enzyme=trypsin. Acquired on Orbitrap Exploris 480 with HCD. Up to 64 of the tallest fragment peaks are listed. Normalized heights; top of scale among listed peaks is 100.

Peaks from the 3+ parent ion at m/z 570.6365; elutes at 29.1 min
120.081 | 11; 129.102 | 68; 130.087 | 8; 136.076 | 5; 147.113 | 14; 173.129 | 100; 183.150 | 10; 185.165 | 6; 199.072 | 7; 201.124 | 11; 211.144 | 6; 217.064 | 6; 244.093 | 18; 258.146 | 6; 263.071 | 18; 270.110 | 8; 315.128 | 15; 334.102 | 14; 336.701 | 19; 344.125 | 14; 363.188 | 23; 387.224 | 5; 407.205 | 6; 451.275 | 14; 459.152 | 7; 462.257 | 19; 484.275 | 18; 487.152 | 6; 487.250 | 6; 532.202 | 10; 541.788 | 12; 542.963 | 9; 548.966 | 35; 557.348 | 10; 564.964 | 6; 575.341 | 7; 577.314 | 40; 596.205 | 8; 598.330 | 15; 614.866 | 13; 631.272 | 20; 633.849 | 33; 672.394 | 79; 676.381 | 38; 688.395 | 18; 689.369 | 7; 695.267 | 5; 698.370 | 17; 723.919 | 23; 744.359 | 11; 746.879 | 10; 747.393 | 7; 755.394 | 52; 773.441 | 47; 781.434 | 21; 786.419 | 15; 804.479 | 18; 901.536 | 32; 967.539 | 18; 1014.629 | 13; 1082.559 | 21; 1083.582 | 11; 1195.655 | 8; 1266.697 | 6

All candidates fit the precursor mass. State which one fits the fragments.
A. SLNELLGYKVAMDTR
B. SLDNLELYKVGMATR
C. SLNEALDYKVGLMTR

Answer: C

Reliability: 99%
Peak assignments: 407.205 = y3, 577.314 = y5, 676.381 = y6, 804.479 = y7, 967.539 = y8, 484.275 = y8^2+, 1082.559 = y9, 541.788 = y9^2+, 1195.655 = y10, 598.330 = y10^2+, 1266.697 = y11, 633.849 = y11^2+, 698.370 = y12^2+, 755.394 = y13^2+, 201.124 = b2, 689.369 = y12-H2O^2+, 746.879 = y13-NH3^2+, 173.129 = a2, 564.964 = precursor-NH3^3+, 315.128 = int NEA, 136.076 = Y immonium
Likely co-fragmented peptide: M[Oxidation]DAFDVIKTPIVSEK (3+, m/z 570.30): 147.113 = y1, 263.071 = b2, 363.188 = y3, 462.257 = y4, 575.341 = y5, 596.205 = b5, 672.394 = y6, 695.267 = b6, 773.441 = y7, 901.536 = y8, 1014.629 = y9